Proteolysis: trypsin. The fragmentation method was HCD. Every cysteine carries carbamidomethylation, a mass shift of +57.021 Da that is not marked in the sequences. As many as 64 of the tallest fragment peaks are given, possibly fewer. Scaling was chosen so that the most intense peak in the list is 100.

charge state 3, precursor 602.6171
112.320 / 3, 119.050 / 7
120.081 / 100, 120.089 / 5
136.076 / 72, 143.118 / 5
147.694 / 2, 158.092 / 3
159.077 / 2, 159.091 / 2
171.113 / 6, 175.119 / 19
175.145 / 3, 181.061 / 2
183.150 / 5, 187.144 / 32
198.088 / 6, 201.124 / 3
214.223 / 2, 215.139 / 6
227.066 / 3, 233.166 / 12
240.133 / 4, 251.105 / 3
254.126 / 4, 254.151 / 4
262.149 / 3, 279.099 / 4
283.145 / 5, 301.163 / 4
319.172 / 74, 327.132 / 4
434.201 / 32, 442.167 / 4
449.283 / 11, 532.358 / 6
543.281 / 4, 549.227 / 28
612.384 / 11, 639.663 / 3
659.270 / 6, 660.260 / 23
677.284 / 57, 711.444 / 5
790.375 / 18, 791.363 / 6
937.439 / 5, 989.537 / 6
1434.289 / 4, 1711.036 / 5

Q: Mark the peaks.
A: 175.119: y1, 262.149: y2, 319.172: y3, 434.201: y4, 549.227: y5, 677.284: y6, 790.375: y7, 937.439: y8, 171.113: b2, 543.281: b6, 158.092: y1-NH3, 301.163: y3-H2O, 659.270: y6-H2O, 660.260: y6-NH3, 240.133: b3-H2O, 143.118: a2, 159.077: SA internal, 251.105: DY-CO internal, 279.099: DY internal, 327.132: YY internal, 120.081: F immonium, 136.076: Y immonium

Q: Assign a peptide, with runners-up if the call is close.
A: LGSAVDYYFIQDDGSR
Confidence: 99%

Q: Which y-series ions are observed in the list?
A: y1, y2, y3, y4, y5, y6, y7 and y8.

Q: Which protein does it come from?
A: DNA polymerase epsilon catalytic subunit A (POLE, Q07864), residues 78 to 93.

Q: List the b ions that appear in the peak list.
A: b2 and b6.